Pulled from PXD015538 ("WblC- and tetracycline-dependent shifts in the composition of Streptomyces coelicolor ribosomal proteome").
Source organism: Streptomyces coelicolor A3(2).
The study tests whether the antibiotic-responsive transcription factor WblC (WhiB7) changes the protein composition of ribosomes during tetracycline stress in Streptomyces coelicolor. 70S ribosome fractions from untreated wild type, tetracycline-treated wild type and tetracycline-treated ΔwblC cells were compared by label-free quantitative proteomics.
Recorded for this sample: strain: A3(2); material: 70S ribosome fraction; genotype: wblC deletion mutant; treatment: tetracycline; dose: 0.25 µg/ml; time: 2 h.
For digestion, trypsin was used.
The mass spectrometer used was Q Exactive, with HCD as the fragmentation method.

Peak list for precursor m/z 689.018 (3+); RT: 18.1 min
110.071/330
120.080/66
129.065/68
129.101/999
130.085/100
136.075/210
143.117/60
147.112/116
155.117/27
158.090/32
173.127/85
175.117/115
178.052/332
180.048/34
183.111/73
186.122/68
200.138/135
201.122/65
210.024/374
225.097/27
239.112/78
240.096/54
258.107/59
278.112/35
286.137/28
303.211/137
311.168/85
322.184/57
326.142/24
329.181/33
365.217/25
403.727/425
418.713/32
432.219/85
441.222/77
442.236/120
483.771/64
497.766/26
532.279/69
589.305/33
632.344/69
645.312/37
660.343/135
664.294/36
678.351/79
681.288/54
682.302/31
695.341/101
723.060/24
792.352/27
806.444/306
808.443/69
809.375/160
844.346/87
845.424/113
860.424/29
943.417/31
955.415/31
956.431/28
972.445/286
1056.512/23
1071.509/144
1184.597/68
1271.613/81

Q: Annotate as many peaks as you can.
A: 110.071 [imm H], 129.101 [y1-H2O], 130.085 [y1-NH3], 136.075 [imm Y], 147.112 [y1], 183.111 [b2-NH3], 200.138 [b2], 303.211 [y2], 311.168 [b3-H2O], 326.142 [internal-THS], 329.181 [b3], 432.219 [b8-H2O²⁺], 441.222 [b8²⁺], 497.766 [b9²⁺], 532.279 [y4], 695.341 [y5], 792.352 [y6-NH3], 809.375 [y6], 860.424 [y14-NH3²⁺], 955.415 [y7-NH3], 972.445 [y7], 1071.509 [y8], 1184.597 [y9], 1271.613 [y10]

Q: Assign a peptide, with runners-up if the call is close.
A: AKEQVTHSLVYNYNDRK (confidence 99%)

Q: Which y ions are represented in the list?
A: y1, y2, y4, y5, y6, y7, y8, y9 and y10.

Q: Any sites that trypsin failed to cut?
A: 2, namely after K2 and R16.

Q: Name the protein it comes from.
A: Large ribosomal subunit protein bL20 (rplT, O88058), residues 35 to 51.